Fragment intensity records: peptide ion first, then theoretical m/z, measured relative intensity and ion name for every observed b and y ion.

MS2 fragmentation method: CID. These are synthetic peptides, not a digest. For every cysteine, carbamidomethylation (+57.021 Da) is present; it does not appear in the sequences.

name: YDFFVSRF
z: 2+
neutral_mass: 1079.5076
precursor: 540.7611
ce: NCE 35
ions:
- [166.086, 19, "y1+"]
- [279.098, 54, "b2+"]
- [322.187, 11, "y2+"]
- [401.716, 15, "y6++"]
- [409.219, 93, "y3+"]
- [426.166, 46, "b3+"]
- [458.222, 47, "b7++"]
- [459.229, 39, "y7++"]
- [508.288, 100, "y4+"]
- [573.234, 25, "b4+"]
- [655.356, 76, "y5+"]
- [672.303, 67, "b5+"]
- [759.335, 4, "b6+"]
- [802.425, 89, "y6+"]
- [915.436, 47, "b7+"]
- [917.452, 7, "y7+"]

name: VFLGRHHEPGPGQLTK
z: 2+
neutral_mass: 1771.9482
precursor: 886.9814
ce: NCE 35
ions:
- [399.229, 4, "y8++"]
- [488.759, 9, "b8++"]
- [489.303, 3, "y4+"]
- [565.796, 2, "b10++"]
- [573.351, 10, "b5+"]
- [614.323, 7, "b11++"]
- [642.833, 3, "b12++"]
- [643.377, 8, "y6+"]
- [678.860, 1, "y12++"]
- [700.399, 5, "y7+"]
- [706.863, 10, "b13++"]
- [707.371, 16, "y13++"]
- [710.410, 8, "b6+"]
- [763.913, 23, "y14++"]
- [797.452, 95, "y8+"]
- [813.929, 5, "b15++"]
- [837.447, 5, "y15++"]
- [847.469, 40, "b7+"]
- [926.494, 9, "y9+"]
- [976.511, 100, "b8+"]
- [1063.553, 13, "y10+"]
- [1073.564, 2, "b9+"]
- [1130.585, 5, "b10+"]
- [1200.612, 6, "y11+"]
- [1412.718, 1, "b13+"]
- [1413.735, 3, "y13+"]

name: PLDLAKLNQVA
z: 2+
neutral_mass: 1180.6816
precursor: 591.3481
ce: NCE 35
ions:
- [189.123, 4, "y2+"]
- [211.144, 9, "b2+"]
- [317.182, 3, "y3+"]
- [326.171, 23, "b3+"]
- [428.766, 2, "y8++"]
- [431.225, 5, "y4+"]
- [439.255, 13, "b4+"]
- [486.280, 1, "y9++"]
- [497.290, 34, "b9++"]
- [510.292, 32, "b5+"]
- [542.822, 15, "y10++"]
- [544.309, 14, "y5+"]
- [546.824, 100, "b10++"]
- [638.387, 4, "b6+"]
- [672.404, 10, "y6+"]
- [743.441, 14, "y7+"]
- [751.471, 13, "b7+"]
- [856.525, 8, "y8+"]
- [865.514, 5, "b8+"]
- [971.552, 36, "y9+"]
- [993.573, 18, "b9+"]
- [1092.641, 2, "b10+"]